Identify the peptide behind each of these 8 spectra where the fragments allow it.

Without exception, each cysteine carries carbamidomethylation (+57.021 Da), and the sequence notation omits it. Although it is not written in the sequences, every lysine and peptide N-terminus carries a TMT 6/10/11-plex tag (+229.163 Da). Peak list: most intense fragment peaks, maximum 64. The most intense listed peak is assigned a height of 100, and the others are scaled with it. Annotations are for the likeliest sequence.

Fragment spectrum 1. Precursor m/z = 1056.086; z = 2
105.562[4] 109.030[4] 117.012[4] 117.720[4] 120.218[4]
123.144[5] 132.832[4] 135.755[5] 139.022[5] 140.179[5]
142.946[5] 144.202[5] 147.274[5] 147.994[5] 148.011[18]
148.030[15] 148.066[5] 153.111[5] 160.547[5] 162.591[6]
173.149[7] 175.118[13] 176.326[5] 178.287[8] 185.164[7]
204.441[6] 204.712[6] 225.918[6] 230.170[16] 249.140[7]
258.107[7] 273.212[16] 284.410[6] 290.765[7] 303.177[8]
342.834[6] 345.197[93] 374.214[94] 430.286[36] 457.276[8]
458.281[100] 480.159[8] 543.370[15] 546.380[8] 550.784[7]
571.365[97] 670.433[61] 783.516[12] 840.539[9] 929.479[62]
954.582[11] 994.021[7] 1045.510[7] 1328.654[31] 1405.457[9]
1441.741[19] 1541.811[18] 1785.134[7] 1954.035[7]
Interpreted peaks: 175.118 (y1); 230.170 (cleaved tag); 258.107 (internal AAD); 303.177 (y3); 345.197 (b1); 374.214 (y4); 430.286 (a2); 458.281 (b2); 543.370 (a3); 571.365 (b3); 670.433 (b4); 783.516 (b5); 840.539 (b6); 929.479 (y11); 954.582 (b8); 1328.654 (y16); 1441.741 (y17)
Interpretation: DLIVIGGGIN[Deamidated]GAGIAADAAGR (fairly confident, 90%)
Formula: C88[13C]4H156N25[15N]O30
Intensity explained: 70%

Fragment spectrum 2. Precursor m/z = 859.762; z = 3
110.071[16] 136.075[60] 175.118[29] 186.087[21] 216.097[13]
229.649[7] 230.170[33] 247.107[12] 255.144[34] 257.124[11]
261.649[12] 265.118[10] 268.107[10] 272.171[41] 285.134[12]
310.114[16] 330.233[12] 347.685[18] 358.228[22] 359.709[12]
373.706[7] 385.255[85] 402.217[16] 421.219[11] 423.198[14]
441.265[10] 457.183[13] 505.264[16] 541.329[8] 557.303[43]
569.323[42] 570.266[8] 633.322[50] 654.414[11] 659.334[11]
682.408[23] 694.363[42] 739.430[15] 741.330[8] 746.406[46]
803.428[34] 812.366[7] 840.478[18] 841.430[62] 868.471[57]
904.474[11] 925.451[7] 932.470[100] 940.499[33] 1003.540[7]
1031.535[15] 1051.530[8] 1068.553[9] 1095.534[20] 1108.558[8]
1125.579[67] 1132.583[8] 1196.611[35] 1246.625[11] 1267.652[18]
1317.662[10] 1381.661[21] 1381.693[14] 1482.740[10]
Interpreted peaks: 110.071 (immonium H); 136.075 (immonium Y); 175.118 (y1); 186.087 (internal NA); 216.097 (internal TN); 230.170 (cleaved tag); 247.107 (internal YT-18); 255.144 (y2-17); 257.124 (internal NAA); 265.118 (internal YT); 272.171 (y2); 285.134 (internal FH); 310.114 (internal HGD); 330.233 (a1); 347.685 (y6^2); 358.228 (b1); 385.255 (y3); 421.219 (y7^2); 423.198 (internal HGDI); 441.265 (b2-64); 457.183 (internal FHGD); 505.264 (b2); 557.303 (y5); 569.323 (b3-64); 633.322 (b3); 682.408 (b4-64); 694.363 (y6); 739.430 (b5-64); 746.406 (b4); 803.428 (b5); 841.430 (y7); 868.471 (b6-64); 904.474 (a6); 932.470 (b6); 940.499 (y8); 1031.535 (b7-64); 1051.530 (y9-17); 1068.553 (y9); 1095.534 (b7); 1108.558 (y10-17); 1125.579 (y10); 1132.583 (b8-64); 1196.611 (y11); 1246.625 (b9-64); 1267.652 (y12); 1317.662 (b10-64); 1381.661 (b10); 1381.693 (y13); 1482.740 (y14)
Interpretation: QM[Oxidation]QIGEYTNAAGQVFHGDIPR (confident, 99%)
Formula: C109[13C]4H174N31[15N]O35S
Intensity explained: 90%
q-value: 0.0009
Specificity: one end was not made by the enzyme

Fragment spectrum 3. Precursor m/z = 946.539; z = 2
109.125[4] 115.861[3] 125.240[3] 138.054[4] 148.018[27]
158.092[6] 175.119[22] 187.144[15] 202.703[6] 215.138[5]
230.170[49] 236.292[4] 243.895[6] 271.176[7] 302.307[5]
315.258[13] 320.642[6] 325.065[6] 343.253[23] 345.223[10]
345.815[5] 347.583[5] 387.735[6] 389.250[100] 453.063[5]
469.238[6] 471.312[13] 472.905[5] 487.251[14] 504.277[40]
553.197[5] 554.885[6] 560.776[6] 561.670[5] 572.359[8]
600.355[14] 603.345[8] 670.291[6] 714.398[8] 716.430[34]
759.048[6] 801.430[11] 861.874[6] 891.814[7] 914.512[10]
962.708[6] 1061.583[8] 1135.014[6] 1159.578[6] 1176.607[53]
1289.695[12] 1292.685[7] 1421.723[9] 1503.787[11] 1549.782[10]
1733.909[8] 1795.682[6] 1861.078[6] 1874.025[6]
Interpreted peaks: 158.092 (y1-17); 175.119 (y1); 187.144 (internal TI-28); 215.138 (internal TI); 230.170 (cleaved tag); 271.176 (y2-17); 315.258 (a1); 343.253 (b1); 389.250 (y3); 471.312 (b2); 487.251 (y4-17); 504.277 (y4); 572.359 (a3); 600.355 (b3); 603.345 (y5); 714.398 (b4); 716.430 (y6); 801.430 (b5); 914.512 (b6); 1061.583 (b7); 1159.578 (b8-17); 1176.607 (b8); 1289.695 (b9); 1292.685 (y11); 1421.723 (y12); 1503.787 (b11); 1549.782 (y13)
Interpretation: LQENSLFDIVN[Deamidated]TIR (fairly confident, 90%)
Formula: C81[13C]4H139N20[15N]O27
Intensity explained: 72%

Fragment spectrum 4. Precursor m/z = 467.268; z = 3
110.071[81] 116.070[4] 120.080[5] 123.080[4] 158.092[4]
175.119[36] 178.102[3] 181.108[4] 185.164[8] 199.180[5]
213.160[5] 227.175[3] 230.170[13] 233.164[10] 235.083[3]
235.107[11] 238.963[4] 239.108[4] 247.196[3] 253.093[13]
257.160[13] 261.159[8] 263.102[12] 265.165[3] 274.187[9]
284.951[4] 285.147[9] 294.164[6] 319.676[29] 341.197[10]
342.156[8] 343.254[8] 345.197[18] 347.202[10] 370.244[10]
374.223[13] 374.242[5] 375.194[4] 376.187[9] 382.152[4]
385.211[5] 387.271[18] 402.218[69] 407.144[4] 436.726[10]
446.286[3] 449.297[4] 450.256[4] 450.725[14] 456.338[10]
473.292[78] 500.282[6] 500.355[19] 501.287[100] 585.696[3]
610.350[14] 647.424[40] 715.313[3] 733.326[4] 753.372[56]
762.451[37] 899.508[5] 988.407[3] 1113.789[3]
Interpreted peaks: 110.071 (immonium H); 120.080 (immonium F); 158.092 (y1-17); 175.119 (y1); 185.164 (internal LV-28); 199.180 (internal IL-28); 213.160 (internal LV); 227.175 (internal IL); 230.170 (cleaved tag); 233.164 (internal FI-28); 235.107 (internal DF-28); 253.093 (internal HD); 257.160 (y2-17); 261.159 (internal FI); 263.102 (internal DF); 274.187 (y2); 319.676 (b4^2); 345.197 (b1); 370.244 (y3-17); 374.223 (a2); 374.242 (internal FIL); 376.187 (internal DFI); 387.271 (y3); 402.218 (b2); 450.256 (y7^2); 450.725 (b6^2); 473.292 (a3); 500.355 (y4); 501.287 (b3); 647.424 (y5); 753.372 (b5); 762.451 (y6); 899.508 (y7)
Interpretation: N[Deamidated]GVHDFILVR (confident, 99%)
Formula: C61[13C]4H103N16[15N]O17
Intensity explained: 82%
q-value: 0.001

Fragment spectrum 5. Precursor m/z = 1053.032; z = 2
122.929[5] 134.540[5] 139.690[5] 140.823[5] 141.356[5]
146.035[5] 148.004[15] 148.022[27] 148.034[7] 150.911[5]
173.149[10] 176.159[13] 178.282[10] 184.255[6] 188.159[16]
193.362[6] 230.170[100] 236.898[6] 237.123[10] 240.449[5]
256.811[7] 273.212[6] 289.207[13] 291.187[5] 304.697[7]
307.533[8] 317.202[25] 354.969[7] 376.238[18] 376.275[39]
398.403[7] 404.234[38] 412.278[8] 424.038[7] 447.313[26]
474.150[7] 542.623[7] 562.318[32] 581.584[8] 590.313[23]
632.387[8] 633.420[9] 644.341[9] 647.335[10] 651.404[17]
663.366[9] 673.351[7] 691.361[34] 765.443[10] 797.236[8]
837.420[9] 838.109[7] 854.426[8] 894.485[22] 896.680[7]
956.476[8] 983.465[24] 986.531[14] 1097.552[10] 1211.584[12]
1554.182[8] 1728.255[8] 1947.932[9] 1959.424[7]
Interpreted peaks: 230.170 (cleaved tag); 376.275 (y1); 447.313 (y2); 651.404 (y4); 663.366 (a4); 673.351 (b4-18); 691.361 (b4); 765.443 (y5); 854.426 (b5); 894.485 (y6); 983.465 (b6); 1211.584 (b8)
Interpretation: TSW[Oxidation]AYELDENGFAK (leaning, 70%); another sequence or form (doubtful, 30%)

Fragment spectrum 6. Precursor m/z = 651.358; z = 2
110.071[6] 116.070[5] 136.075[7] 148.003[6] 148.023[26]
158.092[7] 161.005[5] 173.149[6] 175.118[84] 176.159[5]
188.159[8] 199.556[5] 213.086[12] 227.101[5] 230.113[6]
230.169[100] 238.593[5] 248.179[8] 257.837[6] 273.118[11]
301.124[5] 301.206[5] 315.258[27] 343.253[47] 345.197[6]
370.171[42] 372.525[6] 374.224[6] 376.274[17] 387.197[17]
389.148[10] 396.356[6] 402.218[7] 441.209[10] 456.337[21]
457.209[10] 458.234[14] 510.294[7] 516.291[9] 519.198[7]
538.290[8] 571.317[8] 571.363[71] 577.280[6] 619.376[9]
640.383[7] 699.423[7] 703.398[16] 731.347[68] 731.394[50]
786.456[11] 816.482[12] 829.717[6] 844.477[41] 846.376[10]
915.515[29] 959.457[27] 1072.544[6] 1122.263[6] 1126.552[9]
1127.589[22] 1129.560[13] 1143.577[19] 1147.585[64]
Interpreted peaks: 158.092 (y1-17); 175.118 (y1); 213.086 (internal PD); 230.169 (cleaved tag); 273.118 (y2-17); 315.258 (a1); 343.253 (b1); 370.171 (y3-17); 387.197 (y3); 389.148 (internal IDC); 441.209 (y4-17); 456.337 (b2); 458.234 (y4); 571.317 (y5); 571.363 (b3); 703.398 (a4); 731.347 (y6); 731.394 (b4); 816.482 (a5); 844.477 (b5); 846.376 (y7); 915.515 (b6); 959.457 (y8); 1127.589 (b8)
Interpretation: LIDCLAPDR (confident, 99%)
Formula: C53[13C]4H97N14[15N]O17S
Intensity explained: 67%
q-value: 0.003
Specificity: one end was not made by the enzyme

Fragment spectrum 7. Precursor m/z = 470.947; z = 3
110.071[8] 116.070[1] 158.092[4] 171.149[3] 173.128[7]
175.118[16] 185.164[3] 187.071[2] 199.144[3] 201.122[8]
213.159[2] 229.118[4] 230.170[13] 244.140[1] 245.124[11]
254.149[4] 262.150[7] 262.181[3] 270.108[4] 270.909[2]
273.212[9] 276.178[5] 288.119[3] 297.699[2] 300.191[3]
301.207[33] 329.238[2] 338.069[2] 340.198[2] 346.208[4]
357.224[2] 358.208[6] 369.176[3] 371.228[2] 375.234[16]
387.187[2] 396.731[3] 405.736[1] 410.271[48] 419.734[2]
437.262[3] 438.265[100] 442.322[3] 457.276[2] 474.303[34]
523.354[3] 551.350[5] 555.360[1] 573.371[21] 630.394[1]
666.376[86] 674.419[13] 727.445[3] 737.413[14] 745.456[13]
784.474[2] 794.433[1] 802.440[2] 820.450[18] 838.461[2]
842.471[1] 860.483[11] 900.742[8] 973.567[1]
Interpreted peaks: 110.071 (immonium H); 158.092 (y1-17); 171.149 (internal VV-28); 173.128 (internal TV-28); 175.118 (y1); 185.164 (internal VL-28); 187.071 (internal DA); 199.144 (internal VV); 201.122 (internal TV); 213.159 (internal VL); 229.118 (internal LD); 230.170 (cleaved tag); 244.140 (y2-18); 245.124 (y2-17); 262.150 (y2); 270.108 (internal DAT-18); 273.212 (a1); 276.178 (b3^2); 288.119 (internal DAT); 300.191 (internal TVV); 301.207 (b1); 357.224 (y3-18); 358.208 (y3-17); 371.228 (internal ATVV); 375.234 (y3); 387.187 (internal DATV); 410.271 (a2); 419.734 (b6^2); 438.265 (b2); 457.276 (y4-17); 474.303 (y4); 523.354 (a3); 551.350 (b3); 555.360 (y5-18); 573.371 (y5); 666.376 (b4); 674.419 (y6); 727.445 (y7-18); 737.413 (b5); 745.456 (y7); 820.450 (b6-18); 838.461 (b6); 842.471 (y8-18); 860.483 (y8); 973.567 (y9)
Interpretation: AHLDATVVLSR (confident, 99%)
Formula: C59[13C]4H108N17[15N]O18
Intensity explained: 92%
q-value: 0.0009
Specificity: one end was not made by the enzyme

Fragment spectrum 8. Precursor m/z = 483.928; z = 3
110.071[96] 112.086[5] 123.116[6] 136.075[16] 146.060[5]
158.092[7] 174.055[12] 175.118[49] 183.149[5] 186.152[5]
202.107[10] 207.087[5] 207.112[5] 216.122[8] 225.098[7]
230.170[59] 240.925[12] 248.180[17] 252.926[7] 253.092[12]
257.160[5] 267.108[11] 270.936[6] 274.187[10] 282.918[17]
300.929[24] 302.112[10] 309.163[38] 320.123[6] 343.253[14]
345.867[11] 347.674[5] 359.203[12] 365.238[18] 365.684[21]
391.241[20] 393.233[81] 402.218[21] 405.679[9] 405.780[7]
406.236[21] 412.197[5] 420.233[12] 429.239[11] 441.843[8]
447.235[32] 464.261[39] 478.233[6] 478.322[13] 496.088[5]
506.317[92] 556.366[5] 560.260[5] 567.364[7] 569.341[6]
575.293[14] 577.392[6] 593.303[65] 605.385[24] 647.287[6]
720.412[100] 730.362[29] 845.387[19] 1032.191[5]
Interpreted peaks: 110.071 (immonium H); 112.086 (immonium R-17); 136.075 (immonium Y); 158.092 (y1-17); 175.118 (y1); 225.098 (internal DH-28); 230.170 (cleaved tag); 253.092 (internal DH); 257.160 (y2-17); 267.108 (internal HE); 274.187 (y2); 302.112 (internal EW[Trp->Kynurenin]-18); 320.123 (internal EW[Trp->Kynurenin]); 365.238 (a1); 365.684 (y5^2); 393.233 (b1); 420.233 (b5-18^2); 429.239 (b5^2); 447.235 (y3-17); 464.261 (y3); 478.322 (a2); 506.317 (b2); 575.293 (y4-18); 577.392 (a3); 593.303 (y4); 605.385 (b3); 720.412 (b4); 730.362 (y5); 845.387 (y6)
Interpretation: YLVDHEW[Trp->Kynurenin]VR (fairly confident, 90%)
Formula: C64[13C]4H101N16[15N]O18
Intensity explained: 71%
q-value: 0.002

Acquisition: Digestion was done with trypsin. Instrument | Orbitrap Fusion Lumos.